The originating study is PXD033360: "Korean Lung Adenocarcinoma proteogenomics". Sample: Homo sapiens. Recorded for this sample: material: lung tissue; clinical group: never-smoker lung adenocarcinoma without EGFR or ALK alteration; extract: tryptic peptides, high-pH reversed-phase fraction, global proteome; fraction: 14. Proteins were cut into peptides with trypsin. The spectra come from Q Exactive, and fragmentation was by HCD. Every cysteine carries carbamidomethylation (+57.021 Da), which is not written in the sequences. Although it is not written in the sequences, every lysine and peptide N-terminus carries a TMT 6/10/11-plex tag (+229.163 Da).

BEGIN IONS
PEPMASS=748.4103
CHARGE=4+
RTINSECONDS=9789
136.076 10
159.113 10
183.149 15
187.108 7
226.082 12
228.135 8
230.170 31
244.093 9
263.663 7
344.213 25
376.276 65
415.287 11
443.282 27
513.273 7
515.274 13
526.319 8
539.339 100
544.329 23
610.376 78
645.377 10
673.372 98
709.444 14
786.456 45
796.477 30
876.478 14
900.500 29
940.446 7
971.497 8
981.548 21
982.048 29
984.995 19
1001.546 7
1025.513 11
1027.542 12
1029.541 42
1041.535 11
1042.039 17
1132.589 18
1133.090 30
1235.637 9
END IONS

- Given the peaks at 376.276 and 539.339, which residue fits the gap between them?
  Gap of 163.063 observed, consistent with residue mass 163.063 for tyrosine (Y).

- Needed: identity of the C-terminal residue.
  K (lysine).

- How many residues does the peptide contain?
  22 residues long.

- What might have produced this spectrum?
  NVTELNEPLSNEERNLLSVAYK, 99%

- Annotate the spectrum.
  136.076 → imm(Y)
159.113 → int SV-CO
187.108 → int SV
226.082 → int NE-H2O
228.135 → int LN
230.170 → intact tag
244.093 → int NE
344.213 → b_1
376.276 → y_1
415.287 → a_2
443.282 → b_2
526.319 → b_3-H2O
539.339 → y_2
544.329 → b_3
610.376 → y_3
645.377 → a_4
673.372 → b_4
709.444 → y_4
786.456 → b_5
796.477 → y_5
876.478 → y_13²⁺
900.500 → b_6
981.548 → y_15²⁺
982.048 → y_15²⁺ M+1
984.995 → b_15²⁺
1001.546 → a_7
1029.541 → b_7
1041.535 → b_16²⁺
1042.039 → b_16²⁺ M+1
1132.589 → b_18-H2O²⁺
1133.090 → b_18-NH3²⁺

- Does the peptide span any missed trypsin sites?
  Yes, 1; the enzyme did not cut after R14.

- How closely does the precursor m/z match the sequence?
  The calculated m/z is 748.4104, so the error is -0.2 ppm.

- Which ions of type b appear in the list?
  b1, b2, b3, b4, b5, b6, b7, b15 and b16.